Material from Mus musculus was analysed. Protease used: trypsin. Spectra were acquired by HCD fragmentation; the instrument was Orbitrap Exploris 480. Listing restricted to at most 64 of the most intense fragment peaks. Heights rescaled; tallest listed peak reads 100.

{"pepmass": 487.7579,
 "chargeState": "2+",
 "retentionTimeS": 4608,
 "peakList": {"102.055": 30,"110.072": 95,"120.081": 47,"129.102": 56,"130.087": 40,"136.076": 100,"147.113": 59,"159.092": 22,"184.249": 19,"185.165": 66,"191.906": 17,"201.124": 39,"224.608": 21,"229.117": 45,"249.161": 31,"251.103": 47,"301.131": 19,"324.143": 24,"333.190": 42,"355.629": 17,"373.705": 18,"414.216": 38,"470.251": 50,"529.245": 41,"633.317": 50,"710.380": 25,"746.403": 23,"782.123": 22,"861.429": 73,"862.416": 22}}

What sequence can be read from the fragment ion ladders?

For precursor m/z 487.7579 and charge 2+: neutral mass 973.501 Da.

y series read C-terminus first; origin at water plus a proton (19.018):
y1 147.113: +128.095 = K
y2 333.190: +186.077 = W
y3 470.251: +137.061 = H
y4 633.317: +163.066 = Y
y5 746.403: +113.086 = L/I
y6 861.429: +115.026 = D
Last y ion to whole peptide (MH+): 113.08 = L/I

The peptide that matches is LDLYHWK, with a calculated mass of 973.502 Da. Telling L from I takes more than these masses.

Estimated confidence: almost certain
Ions assigned: 147.113 (y_1), 333.190 (y_2), 470.251 (y_3), 633.317 (y_4), 746.403 (y_5), 373.705 (y_5^2), 861.429 (y_6), 229.117 (b_2), 129.102 (y_1-H2O), 130.087 (y_1-NH3), 201.124 (a_2), 301.131 (internal YH), 414.216 (internal LYH), 529.245 (internal DLYH), 110.072 (H immonium), 136.076 (Y immonium), 159.092 (W immonium)